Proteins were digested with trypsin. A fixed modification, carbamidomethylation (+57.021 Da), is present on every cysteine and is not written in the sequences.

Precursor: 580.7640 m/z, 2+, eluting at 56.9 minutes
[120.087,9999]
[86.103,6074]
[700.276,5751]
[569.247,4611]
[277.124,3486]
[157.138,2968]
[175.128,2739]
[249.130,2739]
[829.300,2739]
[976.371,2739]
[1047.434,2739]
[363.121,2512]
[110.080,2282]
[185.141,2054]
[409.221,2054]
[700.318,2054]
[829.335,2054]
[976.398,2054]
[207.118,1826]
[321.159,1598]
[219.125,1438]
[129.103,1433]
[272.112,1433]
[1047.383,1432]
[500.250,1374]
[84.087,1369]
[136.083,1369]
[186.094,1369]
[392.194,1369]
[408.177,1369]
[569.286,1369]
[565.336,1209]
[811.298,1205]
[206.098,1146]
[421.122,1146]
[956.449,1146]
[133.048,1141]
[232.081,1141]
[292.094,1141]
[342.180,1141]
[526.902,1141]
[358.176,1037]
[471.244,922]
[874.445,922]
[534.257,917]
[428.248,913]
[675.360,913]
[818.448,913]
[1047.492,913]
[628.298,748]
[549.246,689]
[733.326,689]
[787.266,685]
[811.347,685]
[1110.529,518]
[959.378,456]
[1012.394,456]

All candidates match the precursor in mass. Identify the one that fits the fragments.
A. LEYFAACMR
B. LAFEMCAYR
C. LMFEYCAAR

Result: B, LAFEMCAYR.

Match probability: 99%
Explained peaks: y3 409.221, y4 569.247, y5 700.276, y6 829.335, y7 976.398, y8 1047.434, y2-NH3 321.159, y3-NH3 392.194, y7-NH3 959.378, a2 157.138, internal-EMC 421.122